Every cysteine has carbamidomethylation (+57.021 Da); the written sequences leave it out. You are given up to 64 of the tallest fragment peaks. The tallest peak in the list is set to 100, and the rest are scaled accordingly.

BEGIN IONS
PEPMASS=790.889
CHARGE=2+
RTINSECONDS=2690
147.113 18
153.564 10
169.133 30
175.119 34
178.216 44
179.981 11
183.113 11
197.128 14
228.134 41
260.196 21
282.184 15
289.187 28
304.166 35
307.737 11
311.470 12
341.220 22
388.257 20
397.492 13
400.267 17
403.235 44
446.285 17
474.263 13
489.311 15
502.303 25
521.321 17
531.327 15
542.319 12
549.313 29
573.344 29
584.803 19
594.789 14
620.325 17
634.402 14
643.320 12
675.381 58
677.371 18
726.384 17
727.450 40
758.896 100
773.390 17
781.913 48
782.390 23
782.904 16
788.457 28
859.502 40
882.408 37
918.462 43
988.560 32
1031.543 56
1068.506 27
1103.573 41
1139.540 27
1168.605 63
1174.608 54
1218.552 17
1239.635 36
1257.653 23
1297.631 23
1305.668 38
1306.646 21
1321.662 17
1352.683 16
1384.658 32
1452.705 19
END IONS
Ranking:
* KM[+15.9949]MADEALGSGLVSR, moderate
* KMM[+15.9949]ADEALGSGLVSR, very weak
The doubt is over which residue is modified.
Protein: Delta(3,5)-Delta(2,4)-dienoyl-CoA isomerase, mitochondrial (ECH1, Q13011); Precursor neutral mass: 1579.763 Da
Explained peaks (best match):
  175.119 y1
  531.327 y5
  675.381 y7
  758.896 precursor-64^2
  782.390 precursor-17^2
  788.457 y8
  859.502 y9
  988.560 y10
  1103.573 y11
  1174.608 y12
  1305.668 y13
  1452.705 y14
Further peaks fit a co-eluting peptide: AGVLAHLEEERDLK, charge 2, m/z 790.42; its peaks: y1 147.113, b3 228.134, y2 260.196, b4 341.220, b6 549.313, y7 918.462, y8 1031.543, y9 1168.605, y10 1239.635

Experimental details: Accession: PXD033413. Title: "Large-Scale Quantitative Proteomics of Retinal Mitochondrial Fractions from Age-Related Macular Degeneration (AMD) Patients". The material is from Homo sapiens. Experimental condition: material: retinal pigment epithelium, organelle-enriched fraction; clinical group: early AMD (Minnesota Grading System stage 2). The peptides come from proteins digested with trypsin. Spectrometer: Orbitrap Fusion Lumos.